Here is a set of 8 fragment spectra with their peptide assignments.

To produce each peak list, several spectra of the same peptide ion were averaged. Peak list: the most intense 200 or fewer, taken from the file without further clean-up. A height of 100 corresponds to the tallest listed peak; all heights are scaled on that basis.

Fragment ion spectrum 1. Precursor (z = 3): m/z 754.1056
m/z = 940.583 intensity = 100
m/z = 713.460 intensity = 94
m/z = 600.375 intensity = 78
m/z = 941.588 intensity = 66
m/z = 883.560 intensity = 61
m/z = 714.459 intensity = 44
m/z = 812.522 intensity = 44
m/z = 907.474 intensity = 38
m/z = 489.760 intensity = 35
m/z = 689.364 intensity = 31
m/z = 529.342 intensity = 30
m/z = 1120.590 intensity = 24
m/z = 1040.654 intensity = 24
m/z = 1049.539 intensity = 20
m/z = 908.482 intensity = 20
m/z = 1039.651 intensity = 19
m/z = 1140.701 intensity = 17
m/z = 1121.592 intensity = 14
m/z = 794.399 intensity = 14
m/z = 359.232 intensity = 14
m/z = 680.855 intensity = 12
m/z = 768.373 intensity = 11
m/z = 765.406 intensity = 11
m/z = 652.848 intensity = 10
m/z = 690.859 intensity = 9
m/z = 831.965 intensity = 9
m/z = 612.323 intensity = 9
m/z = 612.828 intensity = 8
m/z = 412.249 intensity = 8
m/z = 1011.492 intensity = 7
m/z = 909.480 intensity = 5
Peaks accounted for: {"359.232": "y3 +ALR", "529.342": "y5 +AV", "600.375": "y6 +A", "713.460": "y7 +L", "812.522": "y8 +V", "883.560": "y9 +A", "940.583": "y10 +G", "1039.651": "y11 +V", "1140.701": "y12 +T", "765.406": "b8", "907.474": "b10 +AA", "1049.539": "b12 +AA", "1120.590": "b13 +A", "714.459": "y7 iso1", "908.482": "b10 iso1", "909.480": "b10 iso2", "941.588": "y10 iso1", "1040.654": "y11 iso1", "1121.592": "b13 iso1"}
First choice: LPPPSTTAAAAAATVGAVLAAVALR (confidence 0.99)

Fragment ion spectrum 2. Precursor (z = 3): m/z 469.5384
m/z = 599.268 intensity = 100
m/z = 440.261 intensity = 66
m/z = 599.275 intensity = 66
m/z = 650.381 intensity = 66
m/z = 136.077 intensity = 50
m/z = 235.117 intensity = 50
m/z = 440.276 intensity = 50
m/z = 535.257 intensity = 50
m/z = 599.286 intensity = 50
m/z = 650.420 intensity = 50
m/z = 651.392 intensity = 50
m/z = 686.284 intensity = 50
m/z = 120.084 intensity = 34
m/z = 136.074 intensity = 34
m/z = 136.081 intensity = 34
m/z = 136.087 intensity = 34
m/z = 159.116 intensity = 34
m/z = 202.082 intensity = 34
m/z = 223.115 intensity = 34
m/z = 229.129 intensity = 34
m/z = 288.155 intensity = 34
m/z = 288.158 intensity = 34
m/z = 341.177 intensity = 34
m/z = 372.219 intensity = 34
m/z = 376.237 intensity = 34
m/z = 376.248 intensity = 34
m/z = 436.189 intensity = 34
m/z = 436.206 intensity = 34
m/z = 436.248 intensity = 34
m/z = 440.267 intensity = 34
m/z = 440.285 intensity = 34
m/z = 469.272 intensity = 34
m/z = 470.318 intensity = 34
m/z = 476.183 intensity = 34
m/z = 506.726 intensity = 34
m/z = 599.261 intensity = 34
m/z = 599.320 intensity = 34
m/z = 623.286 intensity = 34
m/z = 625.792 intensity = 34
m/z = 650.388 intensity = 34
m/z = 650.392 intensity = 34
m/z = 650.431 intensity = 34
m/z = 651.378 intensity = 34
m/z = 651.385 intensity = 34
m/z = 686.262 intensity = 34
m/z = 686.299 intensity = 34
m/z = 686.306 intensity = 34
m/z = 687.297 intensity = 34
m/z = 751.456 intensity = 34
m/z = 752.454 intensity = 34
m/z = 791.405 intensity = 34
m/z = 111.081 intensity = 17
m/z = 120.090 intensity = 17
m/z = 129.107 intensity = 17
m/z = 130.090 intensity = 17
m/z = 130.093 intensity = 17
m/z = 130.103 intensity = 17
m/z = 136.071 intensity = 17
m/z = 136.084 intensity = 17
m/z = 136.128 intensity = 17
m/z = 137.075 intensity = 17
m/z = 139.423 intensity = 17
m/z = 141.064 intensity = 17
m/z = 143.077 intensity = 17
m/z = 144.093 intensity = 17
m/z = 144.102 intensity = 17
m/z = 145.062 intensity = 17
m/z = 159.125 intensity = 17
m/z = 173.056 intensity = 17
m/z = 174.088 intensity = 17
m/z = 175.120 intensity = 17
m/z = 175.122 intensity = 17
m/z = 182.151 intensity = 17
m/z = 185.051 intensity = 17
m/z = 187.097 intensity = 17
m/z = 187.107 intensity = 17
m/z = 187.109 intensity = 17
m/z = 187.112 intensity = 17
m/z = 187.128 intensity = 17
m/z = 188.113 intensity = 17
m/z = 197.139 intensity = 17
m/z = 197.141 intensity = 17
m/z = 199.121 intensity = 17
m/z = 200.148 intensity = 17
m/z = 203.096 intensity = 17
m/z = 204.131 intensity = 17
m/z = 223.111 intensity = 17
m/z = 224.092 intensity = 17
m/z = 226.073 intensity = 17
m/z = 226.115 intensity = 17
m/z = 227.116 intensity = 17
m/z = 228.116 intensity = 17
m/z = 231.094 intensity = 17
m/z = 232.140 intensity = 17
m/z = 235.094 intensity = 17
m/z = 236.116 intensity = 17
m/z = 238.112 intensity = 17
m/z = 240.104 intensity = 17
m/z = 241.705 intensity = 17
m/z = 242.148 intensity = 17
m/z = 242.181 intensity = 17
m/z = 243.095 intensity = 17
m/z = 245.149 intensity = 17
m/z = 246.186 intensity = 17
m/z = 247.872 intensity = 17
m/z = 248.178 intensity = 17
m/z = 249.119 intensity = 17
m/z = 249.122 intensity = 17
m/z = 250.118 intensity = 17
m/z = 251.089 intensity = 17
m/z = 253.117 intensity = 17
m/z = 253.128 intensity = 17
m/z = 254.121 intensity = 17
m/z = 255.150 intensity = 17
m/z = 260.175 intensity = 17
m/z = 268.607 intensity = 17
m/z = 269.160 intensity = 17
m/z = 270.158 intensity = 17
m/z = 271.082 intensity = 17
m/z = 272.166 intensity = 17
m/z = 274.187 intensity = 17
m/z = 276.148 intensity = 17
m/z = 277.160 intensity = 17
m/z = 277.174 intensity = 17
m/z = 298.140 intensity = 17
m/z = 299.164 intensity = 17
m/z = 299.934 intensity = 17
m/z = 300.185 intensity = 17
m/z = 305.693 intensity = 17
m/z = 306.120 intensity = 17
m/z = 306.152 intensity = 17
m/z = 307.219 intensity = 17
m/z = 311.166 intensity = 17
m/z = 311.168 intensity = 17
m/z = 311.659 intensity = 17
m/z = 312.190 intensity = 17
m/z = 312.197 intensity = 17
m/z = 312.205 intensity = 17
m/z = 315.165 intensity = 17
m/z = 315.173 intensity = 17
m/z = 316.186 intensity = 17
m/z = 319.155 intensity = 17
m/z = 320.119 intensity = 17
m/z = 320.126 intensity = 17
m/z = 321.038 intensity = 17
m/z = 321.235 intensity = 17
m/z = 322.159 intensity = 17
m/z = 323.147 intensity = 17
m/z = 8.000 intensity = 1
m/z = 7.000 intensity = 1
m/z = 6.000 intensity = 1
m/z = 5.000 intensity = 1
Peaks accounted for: {"175.120": "y1 +R", "322.159": "y2 +M(+15.99)", "436.189": "y3 +N", "599.261": "y4 +Y", "686.299": "y5 +S", "202.082": "b2 +NS", "315.165": "b3 +L", "535.257": "y4-CH4SO", "185.051": "b2-NH3", "298.140": "b3-NH3", "174.088": "a2", "136.077": "immonium Y"}
First choice: NSLENYSYNM(+15.99)R (confidence 0.90)

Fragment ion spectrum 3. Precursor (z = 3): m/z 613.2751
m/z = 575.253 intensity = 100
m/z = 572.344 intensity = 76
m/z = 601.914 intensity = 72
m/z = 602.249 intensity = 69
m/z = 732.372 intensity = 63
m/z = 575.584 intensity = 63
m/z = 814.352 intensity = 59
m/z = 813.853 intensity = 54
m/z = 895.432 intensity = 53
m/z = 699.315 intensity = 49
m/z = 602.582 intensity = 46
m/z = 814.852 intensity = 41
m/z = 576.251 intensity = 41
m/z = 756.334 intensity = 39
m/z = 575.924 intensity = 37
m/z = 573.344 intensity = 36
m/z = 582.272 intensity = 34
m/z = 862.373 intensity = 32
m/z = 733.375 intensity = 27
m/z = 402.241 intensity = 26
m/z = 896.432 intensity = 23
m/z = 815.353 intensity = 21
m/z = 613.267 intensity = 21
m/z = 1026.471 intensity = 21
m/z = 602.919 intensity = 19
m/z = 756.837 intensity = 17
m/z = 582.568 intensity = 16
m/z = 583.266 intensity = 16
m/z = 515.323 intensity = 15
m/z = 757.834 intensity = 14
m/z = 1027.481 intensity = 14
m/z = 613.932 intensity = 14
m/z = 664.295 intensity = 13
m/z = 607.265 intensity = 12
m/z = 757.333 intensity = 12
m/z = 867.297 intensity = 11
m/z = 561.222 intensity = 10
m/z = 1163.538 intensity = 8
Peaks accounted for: {"402.241": "y3 +VQR", "515.323": "y4 +I", "572.344": "y5 +G", "732.372": "y6 +C(+57.02)", "895.432": "y7 +Y", "1026.471": "y8 +M", "1163.538": "y9 +H", "582.272": "y9²⁺", "699.315": "y11²⁺ +AY", "756.334": "y12²⁺ +N", "813.853": "y13²⁺ +N(+0.98)", "862.373": "y14²⁺ +P", "575.253": "y14³⁺", "607.265": "parent-H2O³⁺", "613.267": "parent³⁺", "561.222": "int. PN(+0.98)NAY", "573.344": "y5 iso1", "575.584": "y14³⁺ iso1", "575.924": "y14³⁺ iso2", "576.251": "y14³⁺ iso3", "733.375": "y6 iso1", "756.837": "y12²⁺ iso1", "757.333": "y12²⁺ iso2", "757.834": "y12²⁺ iso3", "814.352": "y13²⁺ iso1", "814.852": "y13²⁺ iso2", "815.353": "y13²⁺ iso3", "896.432": "y7 iso1", "1027.481": "y8 iso1"}
First choice: NPN(+0.98)NAYHMYC(+57.02)GIVQR (confidence 0.90); or NPNN(+0.98)AYHMYC(+57.02)GIVQR (confidence 0.10)
Too few site-determining ions to place the modification firmly.

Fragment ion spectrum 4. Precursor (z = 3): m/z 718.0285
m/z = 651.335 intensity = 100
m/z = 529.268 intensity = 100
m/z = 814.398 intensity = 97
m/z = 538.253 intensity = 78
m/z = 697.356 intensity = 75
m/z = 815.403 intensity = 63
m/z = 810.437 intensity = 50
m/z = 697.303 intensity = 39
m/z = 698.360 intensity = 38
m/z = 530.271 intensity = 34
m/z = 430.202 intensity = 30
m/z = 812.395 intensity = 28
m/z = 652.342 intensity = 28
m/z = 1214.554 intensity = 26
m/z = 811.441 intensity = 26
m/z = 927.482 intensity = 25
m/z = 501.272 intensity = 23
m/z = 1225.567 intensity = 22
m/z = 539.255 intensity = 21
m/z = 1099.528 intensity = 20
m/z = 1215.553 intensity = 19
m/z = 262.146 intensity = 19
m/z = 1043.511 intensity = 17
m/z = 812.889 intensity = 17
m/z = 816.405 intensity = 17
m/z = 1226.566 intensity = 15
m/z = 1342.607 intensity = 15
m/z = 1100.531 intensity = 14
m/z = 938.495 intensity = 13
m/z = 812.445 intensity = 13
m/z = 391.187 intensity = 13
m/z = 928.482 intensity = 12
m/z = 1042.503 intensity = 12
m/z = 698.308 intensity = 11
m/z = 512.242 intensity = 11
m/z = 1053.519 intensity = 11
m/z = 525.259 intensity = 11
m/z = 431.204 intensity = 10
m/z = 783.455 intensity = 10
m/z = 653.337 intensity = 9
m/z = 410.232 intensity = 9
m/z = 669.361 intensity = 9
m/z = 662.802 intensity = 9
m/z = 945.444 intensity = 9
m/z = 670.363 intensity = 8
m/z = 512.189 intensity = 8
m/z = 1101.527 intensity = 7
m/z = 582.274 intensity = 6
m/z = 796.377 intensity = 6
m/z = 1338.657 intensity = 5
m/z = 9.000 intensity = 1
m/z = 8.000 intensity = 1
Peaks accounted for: {"262.146": "y2 +SR", "391.187": "y3 +E", "538.253": "y4 +F", "651.335": "y5 +L", "814.398": "y6 +Y", "927.482": "y7 +L", "1042.503": "y8 +D", "1099.528": "y9 +G", "1214.554": "y10 +D", "1342.607": "y11 +Q", "812.395": "y14²⁺ +PAL", "430.202": "b4", "529.268": "b5 +V", "697.356": "b7 +PA", "810.437": "b8 +L", "938.495": "b9 +Q", "1053.519": "b10 +D", "1225.567": "b12 +GD", "1338.657": "b13 +L", "662.802": "y11-H2O²⁺", "512.242": "b5-NH3", "501.272": "a5", "669.361": "a7", "410.232": "int. PALQ", "525.259": "int. PALQD", "582.274": "int. PALQDG", "431.204": "b4 iso1", "530.271": "b5 iso1", "539.255": "y4 iso1", "652.342": "y5 iso1", "653.337": "y5 iso2", "670.363": "a7 iso1", "698.360": "b7 iso1", "811.441": "b8 iso1", "812.445": "b8 iso2", "812.889": "y14²⁺ iso1", "815.403": "y6 iso1", "816.405": "y6 iso2", "928.482": "y7 iso1", "1100.531": "y9 iso1", "1101.527": "y9 iso2", "1215.553": "y10 iso1", "1226.566": "b12 iso1"}
First choice: PFGQVPALQDGDLYLFESR (confidence 0.99)

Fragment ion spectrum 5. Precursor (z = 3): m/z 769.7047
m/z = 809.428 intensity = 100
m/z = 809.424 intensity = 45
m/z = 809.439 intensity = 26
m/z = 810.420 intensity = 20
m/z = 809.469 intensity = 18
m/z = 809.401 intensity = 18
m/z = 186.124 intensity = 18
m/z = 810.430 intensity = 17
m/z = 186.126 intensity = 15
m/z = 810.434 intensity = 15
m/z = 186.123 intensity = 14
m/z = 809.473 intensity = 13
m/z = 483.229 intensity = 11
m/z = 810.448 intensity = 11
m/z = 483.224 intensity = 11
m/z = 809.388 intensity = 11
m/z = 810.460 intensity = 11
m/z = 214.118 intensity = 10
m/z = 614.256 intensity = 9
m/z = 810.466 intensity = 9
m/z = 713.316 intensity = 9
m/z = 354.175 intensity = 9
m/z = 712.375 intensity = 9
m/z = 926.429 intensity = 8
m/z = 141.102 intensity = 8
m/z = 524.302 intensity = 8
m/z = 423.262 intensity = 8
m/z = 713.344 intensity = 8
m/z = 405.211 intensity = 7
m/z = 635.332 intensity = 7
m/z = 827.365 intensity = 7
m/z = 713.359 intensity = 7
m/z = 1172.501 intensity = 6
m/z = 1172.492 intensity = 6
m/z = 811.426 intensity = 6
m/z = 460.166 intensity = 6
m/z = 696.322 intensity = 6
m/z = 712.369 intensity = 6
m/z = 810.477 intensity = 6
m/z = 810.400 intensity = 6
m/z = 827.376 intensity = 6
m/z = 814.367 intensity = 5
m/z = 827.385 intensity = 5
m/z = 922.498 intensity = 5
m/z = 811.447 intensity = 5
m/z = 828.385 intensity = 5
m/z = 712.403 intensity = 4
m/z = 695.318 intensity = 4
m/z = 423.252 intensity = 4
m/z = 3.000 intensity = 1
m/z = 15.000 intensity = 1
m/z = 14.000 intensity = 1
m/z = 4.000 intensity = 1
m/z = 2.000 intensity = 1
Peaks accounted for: {"423.262": "y3 +YLK", "524.302": "y4 +T", "712.369": "y6 +GM", "809.424": "y7 +P", "405.211": "y7²⁺", "922.498": "y8 +L", "214.118": "b2 +NV", "696.322": "b7", "827.376": "b8 +M", "926.429": "b9 +V", "695.318": "y6-NH3", "186.124": "a2", "354.175": "int. PAGQ", "460.166": "int. TEDN", "483.224": "int. PAGQE", "614.256": "int. PAGQEM", "828.385": "b8 iso1"}
First choice: NVPAGQEMVTEDNLPGMTYLK (confidence 0.90)

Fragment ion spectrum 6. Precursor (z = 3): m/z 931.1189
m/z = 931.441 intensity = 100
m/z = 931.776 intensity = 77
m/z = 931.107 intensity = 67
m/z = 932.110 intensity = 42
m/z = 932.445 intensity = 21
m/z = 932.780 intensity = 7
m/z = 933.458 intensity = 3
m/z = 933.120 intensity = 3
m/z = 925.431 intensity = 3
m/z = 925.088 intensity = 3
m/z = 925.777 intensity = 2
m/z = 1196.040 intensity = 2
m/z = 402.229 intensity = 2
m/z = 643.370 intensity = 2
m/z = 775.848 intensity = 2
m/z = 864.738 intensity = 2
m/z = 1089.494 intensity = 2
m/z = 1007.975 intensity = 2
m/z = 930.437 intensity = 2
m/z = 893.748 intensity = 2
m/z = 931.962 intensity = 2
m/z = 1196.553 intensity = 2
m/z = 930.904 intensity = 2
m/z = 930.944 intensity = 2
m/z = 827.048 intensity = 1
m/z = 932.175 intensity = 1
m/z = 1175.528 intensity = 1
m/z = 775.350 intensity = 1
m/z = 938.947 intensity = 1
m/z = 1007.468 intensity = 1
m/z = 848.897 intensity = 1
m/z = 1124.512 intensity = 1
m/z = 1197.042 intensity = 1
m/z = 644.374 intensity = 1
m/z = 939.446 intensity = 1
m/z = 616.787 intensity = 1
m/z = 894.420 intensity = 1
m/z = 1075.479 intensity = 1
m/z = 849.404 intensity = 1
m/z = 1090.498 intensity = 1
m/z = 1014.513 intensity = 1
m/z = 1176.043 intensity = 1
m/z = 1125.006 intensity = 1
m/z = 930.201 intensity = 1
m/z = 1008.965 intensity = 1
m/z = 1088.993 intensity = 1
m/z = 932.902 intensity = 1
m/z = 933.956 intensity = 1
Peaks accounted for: {"402.229": "y4", "643.370": "y6 +LQ", "616.787": "y11²⁺", "775.350": "y14²⁺ +EST", "938.947": "y17²⁺ +VLD", "1007.468": "y18²⁺ +H", "1088.993": "y19²⁺ +Y", "1124.512": "y20²⁺ +A", "1014.513": "b9", "848.897": "b15²⁺", "925.088": "parent-H2O³⁺", "931.107": "parent³⁺", "644.374": "y6 iso1", "775.848": "y14²⁺ iso1", "849.404": "b15²⁺ iso1", "925.431": "parent-H2O³⁺ iso1", "925.777": "parent-H2O³⁺ iso2", "931.441": "parent³⁺ iso1", "931.776": "parent³⁺ iso2", "932.110": "parent³⁺ iso3", "939.446": "y17²⁺ iso1", "1007.975": "y18²⁺ iso1", "1125.006": "y20²⁺ iso1"}
First choice: LSLETAYHVLDESTHYSSDLQPSAK (confidence 0.90)

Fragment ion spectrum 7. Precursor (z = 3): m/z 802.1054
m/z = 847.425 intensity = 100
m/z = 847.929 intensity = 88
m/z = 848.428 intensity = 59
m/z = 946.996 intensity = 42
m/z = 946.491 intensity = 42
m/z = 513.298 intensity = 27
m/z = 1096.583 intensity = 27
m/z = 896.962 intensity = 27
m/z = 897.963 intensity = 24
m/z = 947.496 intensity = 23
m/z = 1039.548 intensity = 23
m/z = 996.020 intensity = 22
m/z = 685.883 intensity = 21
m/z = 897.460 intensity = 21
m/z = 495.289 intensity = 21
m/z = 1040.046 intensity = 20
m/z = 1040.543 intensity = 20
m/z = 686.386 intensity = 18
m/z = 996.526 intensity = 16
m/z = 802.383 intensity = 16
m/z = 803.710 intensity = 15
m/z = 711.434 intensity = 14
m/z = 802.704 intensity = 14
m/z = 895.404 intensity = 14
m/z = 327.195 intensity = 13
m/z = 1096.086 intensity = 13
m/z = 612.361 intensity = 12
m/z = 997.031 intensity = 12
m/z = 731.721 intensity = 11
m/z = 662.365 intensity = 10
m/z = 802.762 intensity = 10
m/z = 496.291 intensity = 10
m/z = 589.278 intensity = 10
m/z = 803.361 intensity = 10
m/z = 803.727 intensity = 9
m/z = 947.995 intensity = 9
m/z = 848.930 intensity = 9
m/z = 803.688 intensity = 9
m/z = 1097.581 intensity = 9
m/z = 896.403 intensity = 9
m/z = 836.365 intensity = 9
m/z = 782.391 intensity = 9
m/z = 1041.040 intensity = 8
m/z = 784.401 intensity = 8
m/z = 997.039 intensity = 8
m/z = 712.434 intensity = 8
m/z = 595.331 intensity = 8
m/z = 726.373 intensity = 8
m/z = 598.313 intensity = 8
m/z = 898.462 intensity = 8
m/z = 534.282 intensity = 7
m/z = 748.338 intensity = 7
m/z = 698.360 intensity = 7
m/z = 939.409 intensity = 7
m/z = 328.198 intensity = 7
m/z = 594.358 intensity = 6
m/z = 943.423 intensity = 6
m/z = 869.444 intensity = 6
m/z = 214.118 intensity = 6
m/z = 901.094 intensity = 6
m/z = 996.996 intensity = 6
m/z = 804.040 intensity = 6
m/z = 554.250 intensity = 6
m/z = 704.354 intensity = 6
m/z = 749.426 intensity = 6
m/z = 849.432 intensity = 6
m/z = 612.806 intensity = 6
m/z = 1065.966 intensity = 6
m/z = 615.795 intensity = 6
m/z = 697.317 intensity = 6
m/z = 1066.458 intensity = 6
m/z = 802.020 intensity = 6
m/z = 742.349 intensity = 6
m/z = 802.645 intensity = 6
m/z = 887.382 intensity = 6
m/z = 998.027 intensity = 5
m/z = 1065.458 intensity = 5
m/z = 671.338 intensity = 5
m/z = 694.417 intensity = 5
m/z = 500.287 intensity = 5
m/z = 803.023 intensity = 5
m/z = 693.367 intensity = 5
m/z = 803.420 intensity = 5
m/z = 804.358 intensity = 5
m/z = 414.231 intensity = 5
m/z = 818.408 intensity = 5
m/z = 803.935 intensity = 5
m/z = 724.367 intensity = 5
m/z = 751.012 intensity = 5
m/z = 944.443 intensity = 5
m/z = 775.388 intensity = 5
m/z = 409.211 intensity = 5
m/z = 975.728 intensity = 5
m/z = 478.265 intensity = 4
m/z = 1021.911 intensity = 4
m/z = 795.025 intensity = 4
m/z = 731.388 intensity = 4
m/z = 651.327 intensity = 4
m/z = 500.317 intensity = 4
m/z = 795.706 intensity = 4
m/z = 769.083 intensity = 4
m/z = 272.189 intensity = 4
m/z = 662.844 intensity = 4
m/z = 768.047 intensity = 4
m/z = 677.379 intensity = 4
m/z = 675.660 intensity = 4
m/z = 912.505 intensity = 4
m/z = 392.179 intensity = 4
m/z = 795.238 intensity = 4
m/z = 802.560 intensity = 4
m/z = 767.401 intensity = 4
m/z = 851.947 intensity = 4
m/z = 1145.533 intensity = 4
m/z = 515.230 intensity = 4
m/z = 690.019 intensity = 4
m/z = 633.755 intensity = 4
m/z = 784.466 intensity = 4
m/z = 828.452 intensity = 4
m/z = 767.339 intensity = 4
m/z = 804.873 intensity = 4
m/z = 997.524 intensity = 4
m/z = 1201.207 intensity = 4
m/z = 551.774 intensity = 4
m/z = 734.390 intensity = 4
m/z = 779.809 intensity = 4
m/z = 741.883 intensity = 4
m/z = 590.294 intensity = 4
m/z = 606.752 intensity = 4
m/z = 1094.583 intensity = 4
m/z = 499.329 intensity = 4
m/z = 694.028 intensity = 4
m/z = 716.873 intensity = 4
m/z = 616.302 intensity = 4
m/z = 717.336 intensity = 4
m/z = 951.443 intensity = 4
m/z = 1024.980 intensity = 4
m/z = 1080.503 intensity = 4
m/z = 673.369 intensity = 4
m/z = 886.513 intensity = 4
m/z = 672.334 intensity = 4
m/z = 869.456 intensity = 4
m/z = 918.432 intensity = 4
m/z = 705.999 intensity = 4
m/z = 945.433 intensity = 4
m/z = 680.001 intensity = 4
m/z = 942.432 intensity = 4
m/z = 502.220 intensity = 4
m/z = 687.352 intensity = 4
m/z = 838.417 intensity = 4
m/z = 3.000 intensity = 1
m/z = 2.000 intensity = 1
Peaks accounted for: {"534.282": "y5", "734.390": "y7 +SL", "741.883": "y14²⁺", "847.425": "y16²⁺ +PN", "896.962": "y17²⁺ +V", "946.491": "y18²⁺ +V", "996.020": "y19²⁺ +V", "1039.548": "y20²⁺ +S", "693.367": "y20³⁺", "1096.086": "y21²⁺ +L", "214.118": "b2 +NV", "327.195": "b3 +L", "414.231": "b4 +S", "513.298": "b5 +V", "612.361": "b6 +V", "711.434": "b7 +V", "838.417": "y16-H2O²⁺", "495.289": "b5-H2O", "594.358": "b6-H2O", "595.331": "b6-NH3", "694.417": "b7-NH3", "328.198": "b3 iso1", "496.291": "b5-H2O iso1", "712.434": "b7 iso1", "847.929": "y16²⁺ iso1", "848.428": "y16²⁺ iso2", "848.930": "y16²⁺ iso3", "897.460": "y17²⁺ iso1", "897.963": "y17²⁺ iso2", "898.462": "y17²⁺ iso3", "946.996": "y18²⁺ iso1", "947.496": "y18²⁺ iso2", "947.995": "y18²⁺ iso3", "996.526": "y19²⁺ iso1", "997.031": "y19²⁺ iso2", "997.039": "y19²⁺ iso2", "997.524": "y19²⁺ iso3", "1040.046": "y20²⁺ iso1", "1040.543": "y20²⁺ iso2", "1041.040": "y20²⁺ iso3", "1096.583": "y21²⁺ iso1"}
First choice: NVLSVVVPNC(+57.02)PALAHVSLQTGTK (confidence 0.90)

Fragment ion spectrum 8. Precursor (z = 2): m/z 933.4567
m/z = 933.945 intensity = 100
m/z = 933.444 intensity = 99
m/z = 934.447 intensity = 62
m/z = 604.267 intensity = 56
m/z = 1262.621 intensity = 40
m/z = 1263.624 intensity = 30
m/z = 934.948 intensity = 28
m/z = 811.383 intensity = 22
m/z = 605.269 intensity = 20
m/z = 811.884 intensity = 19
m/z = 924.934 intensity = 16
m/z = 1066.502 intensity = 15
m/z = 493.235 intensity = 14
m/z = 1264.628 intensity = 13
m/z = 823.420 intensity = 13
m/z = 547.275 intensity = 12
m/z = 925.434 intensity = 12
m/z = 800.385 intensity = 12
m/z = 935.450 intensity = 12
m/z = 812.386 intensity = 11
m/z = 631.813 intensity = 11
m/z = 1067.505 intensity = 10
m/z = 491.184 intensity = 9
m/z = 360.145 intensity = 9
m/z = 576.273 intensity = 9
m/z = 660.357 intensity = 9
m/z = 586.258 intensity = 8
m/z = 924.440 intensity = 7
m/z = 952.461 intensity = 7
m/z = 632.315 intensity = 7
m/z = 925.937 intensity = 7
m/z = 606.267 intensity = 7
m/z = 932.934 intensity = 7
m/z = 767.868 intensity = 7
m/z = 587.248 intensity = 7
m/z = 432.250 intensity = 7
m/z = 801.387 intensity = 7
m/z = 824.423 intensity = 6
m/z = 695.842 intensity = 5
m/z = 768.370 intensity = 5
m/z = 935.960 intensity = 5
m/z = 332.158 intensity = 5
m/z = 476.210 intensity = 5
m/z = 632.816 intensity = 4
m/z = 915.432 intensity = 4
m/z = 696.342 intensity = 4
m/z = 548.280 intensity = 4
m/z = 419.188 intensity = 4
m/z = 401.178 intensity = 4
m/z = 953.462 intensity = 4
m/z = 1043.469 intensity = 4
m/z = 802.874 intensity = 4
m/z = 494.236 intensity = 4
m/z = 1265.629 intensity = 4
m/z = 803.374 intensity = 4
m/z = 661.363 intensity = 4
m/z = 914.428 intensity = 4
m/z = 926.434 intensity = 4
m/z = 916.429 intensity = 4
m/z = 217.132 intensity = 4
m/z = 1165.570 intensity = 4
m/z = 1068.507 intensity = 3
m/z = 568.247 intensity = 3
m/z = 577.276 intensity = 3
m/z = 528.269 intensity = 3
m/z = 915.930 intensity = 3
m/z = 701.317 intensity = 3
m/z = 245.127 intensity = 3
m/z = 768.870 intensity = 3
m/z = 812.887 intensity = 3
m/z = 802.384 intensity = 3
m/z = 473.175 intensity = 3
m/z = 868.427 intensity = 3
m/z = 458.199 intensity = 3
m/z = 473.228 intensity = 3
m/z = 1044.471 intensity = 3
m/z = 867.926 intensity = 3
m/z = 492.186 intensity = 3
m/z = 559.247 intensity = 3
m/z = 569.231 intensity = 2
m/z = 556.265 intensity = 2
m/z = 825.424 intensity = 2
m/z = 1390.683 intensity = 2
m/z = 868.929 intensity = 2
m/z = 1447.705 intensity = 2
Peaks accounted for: {"432.250": "y4", "547.275": "y5 +D", "660.357": "y6 +I", "823.420": "y7 +Y", "952.461": "y8 +E", "1066.502": "y9 +N", "1165.570": "y10 +V", "1262.621": "y11 +P", "631.813": "y11²⁺", "1390.683": "y12 +Q", "695.842": "y12²⁺", "1447.705": "y13 +G", "767.868": "y14²⁺ +S", "811.383": "y15²⁺ +S", "867.926": "y16²⁺ +I", "245.127": "b2 +MI", "332.158": "b3 +S", "419.188": "b4 +S", "476.210": "b5 +G", "604.267": "b6 +Q", "701.317": "b7 +P", "800.385": "b8 +V", "914.428": "b9 +N", "1043.469": "b10 +E", "802.874": "y15-NH3²⁺", "401.178": "b4-H2O", "458.199": "b5-H2O", "586.258": "b6-H2O", "217.132": "a2", "576.273": "a6", "924.440": "parent-H2O²⁺", "924.934": "parent-NH3²⁺", "933.444": "parent²⁺", "360.145": "int. SSGQ", "548.280": "y5 iso1", "577.276": "a6 iso1", "605.269": "b6 iso1", "606.267": "b6 iso2", "632.315": "y11²⁺ iso1", "632.816": "y11²⁺ iso2", "661.363": "y6 iso1", "696.342": "y12²⁺ iso1", "768.370": "y14²⁺ iso1", "768.870": "y14²⁺ iso2", "801.387": "b8 iso1", "802.384": "b8 iso2", "803.374": "y15-NH3²⁺ iso1", "811.884": "y15²⁺ iso1", "812.386": "y15²⁺ iso2", "812.887": "y15²⁺ iso3", "824.423": "y7 iso1", "825.424": "y7 iso2", "868.427": "y16²⁺ iso1", "868.929": "y16²⁺ iso2", "925.434": "parent-NH3²⁺ iso1", "925.937": "parent-NH3²⁺ iso2", "926.434": "parent-NH3²⁺ iso3", "933.945": "parent²⁺ iso1", "934.447": "parent²⁺ iso2", "934.948": "parent²⁺ iso3", "953.462": "y8 iso1", "1044.471": "b10 iso1", "1067.505": "y9 iso1", "1068.507": "y9 iso2", "1263.624": "y11 iso1", "1264.628": "y11 iso2", "1265.629": "y11 iso3"}
First choice: MISSGQPVNEYIDSAVR (confidence 0.99)

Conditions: This one is from Zea mays. Fragmentation: CID.